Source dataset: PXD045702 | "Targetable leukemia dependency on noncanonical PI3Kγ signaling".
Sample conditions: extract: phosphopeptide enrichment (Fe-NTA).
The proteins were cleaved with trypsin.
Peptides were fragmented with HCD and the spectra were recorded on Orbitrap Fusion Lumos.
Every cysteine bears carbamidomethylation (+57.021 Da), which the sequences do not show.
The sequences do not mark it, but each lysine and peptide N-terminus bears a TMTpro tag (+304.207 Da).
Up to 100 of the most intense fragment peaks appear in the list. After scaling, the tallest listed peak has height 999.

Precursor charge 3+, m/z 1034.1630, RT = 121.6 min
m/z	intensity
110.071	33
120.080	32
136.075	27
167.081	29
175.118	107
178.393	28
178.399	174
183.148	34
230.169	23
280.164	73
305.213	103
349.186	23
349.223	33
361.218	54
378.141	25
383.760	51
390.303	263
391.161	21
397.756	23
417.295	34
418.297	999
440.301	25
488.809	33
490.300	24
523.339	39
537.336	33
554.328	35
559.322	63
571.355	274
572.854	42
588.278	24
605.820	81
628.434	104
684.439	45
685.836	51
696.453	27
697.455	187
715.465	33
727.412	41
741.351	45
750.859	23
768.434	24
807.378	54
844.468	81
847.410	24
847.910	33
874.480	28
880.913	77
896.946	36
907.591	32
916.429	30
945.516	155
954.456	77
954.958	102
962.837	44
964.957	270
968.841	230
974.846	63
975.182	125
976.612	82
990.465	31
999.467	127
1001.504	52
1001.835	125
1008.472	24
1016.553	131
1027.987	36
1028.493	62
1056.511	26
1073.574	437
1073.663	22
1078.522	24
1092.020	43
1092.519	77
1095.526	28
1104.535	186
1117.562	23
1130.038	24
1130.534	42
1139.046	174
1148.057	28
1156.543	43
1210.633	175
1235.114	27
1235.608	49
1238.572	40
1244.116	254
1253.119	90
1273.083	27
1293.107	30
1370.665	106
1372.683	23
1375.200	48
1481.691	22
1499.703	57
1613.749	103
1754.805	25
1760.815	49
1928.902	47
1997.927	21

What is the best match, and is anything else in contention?
IPIS(+79.97)PIS(+79.97)PAFNECHGATCLPLSVR
Conf.: secure, 99%

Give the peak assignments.
y1 175.12; y3 361.22; y5 571.36; y6 684.44; y7 844.47; y8 945.52; y9 1016.55; y10 1073.57; y11 1210.63; y11²⁺ 605.82; y12 1370.67; y12²⁺ 685.84; y13 1499.70; y14 1613.75; y14²⁺ 807.38; y15 1760.82; y15²⁺ 880.91; y16²⁺ 916.43; y17 1928.90; y17²⁺ 964.96; b1 418.30; b3 628.43; y5-NH3 554.33; y13-H2O 1481.69; y13-H2O²⁺ 741.35; y18-H3PO4 1997.93; y18-H3PO4²⁺ 999.47; y20-H3PO4²⁺ 1104.54; y23-H3PO4²⁺ 1293.11; b4-H3PO4 697.46; b5-H2O 874.48; b6-H3PO4 907.59; a1 390.30; parent-H3PO4³⁺ 1001.50; parent-NH3³⁺ 1028.49; int. PIS(+79.97) 378.14; int. FNE 391.16; int. PIS(+79.97)PI 588.28; Imm-H 110.07; Imm-F 120.08; intact tag 305.21; parent-H3PO4³⁺ M+1 1001.84

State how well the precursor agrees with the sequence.
By calculation the m/z is 1034.1622, which means an error of +0.7 ppm.

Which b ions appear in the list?
b1 and b3.

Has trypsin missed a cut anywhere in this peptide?
It has none.

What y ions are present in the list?
y1, y3, y5, y6, y7, y8, y9, y10, y11, y12, y13, y14, y15, y16 and y17.